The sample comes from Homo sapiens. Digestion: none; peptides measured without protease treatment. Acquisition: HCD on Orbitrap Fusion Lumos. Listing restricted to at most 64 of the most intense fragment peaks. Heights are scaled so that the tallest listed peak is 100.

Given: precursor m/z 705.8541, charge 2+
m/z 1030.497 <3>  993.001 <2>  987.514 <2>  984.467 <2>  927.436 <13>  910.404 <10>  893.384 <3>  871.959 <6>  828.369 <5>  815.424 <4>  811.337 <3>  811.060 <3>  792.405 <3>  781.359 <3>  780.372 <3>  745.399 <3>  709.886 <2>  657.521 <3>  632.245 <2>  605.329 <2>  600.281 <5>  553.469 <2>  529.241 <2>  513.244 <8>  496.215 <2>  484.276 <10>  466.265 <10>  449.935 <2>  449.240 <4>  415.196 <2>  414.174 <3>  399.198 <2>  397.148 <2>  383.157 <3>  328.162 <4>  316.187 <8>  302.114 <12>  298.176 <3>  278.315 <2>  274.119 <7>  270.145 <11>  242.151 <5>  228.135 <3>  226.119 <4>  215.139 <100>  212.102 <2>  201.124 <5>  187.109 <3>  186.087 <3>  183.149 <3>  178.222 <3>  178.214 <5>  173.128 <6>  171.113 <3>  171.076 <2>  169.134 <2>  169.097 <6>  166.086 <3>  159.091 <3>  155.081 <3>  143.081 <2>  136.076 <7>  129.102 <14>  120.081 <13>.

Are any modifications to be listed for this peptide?
None to report.

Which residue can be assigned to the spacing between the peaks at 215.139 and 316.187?
Observed 101.048, residue mass 101.048, matched to threonine (T).

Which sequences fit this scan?
DWLNANNVPATPV, 99%

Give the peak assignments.
215.14,y2
927.44,b8
302.11,b2
270.15,int PAT
466.27,y5-18
484.28,y5
910.40,b8-17
316.19,y3
274.12,a2
169.10,int PA
828.37,b7
600.28,b5
328.16,int NNV
811.34,b7-17
414.17,int NANN
298.18,y3-18
186.09,int NA
159.09,immonium W
228.14,int LN
399.20,int ANNV
529.24,b4
415.20,b3